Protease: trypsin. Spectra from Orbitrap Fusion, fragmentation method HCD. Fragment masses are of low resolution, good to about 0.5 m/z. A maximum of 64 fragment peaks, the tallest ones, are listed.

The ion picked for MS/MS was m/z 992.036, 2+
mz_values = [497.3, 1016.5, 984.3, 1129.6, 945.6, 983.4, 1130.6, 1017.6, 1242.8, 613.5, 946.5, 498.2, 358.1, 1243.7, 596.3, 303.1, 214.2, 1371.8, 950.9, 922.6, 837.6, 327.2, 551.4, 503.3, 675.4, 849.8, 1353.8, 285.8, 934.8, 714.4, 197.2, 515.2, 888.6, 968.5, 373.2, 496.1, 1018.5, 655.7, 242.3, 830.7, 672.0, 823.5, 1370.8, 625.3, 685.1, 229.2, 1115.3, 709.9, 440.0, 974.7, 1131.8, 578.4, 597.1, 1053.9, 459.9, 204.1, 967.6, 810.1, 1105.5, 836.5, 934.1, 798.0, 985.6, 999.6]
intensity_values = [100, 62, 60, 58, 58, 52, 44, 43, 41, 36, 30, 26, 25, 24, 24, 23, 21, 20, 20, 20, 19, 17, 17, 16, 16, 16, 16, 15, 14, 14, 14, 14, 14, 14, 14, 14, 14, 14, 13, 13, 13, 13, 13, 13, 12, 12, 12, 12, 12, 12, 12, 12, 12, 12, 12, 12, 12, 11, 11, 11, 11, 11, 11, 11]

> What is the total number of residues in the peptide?
20 residues long.

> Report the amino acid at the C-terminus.
Arginine, R.

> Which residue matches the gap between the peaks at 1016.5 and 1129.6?
The gap comes to 113.1. The residue that fits is leucine or isoleucine (L/I), residue mass 113.1.

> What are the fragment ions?
mz,ion
497.3,b5-NH3+
1016.5,y11+
1129.6,y12+
945.6,y10+
983.4,prec-H2O++
1130.6,y12+ isotope
1017.6,y11+ isotope
1242.8,y13+
613.5,b6+
946.5,y10+ isotope
498.2,b5-NH3+ isotope
1243.7,y13+ isotope
596.3,b6-NH3+
303.1,y3+
214.2,a2+
837.6,b8-NH3+
503.3,y5+
675.4,y7+
1353.8,y14-NH3+
888.6,y9+
496.1,b5-H2O+
242.3,b2+
1370.8,y14+
229.2,y2-NH3+
967.6,b9+
836.5,b8-H2O+
999.6,y11-NH3+

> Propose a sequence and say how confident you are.
QLSNAVQIIAGNVATAEGAR (near certain)

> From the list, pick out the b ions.
b2, b6 and b9.

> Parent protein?
Inosine-5'-monophosphate dehydrogenase (guaB, A0A1S1P243), residues 274 to 293.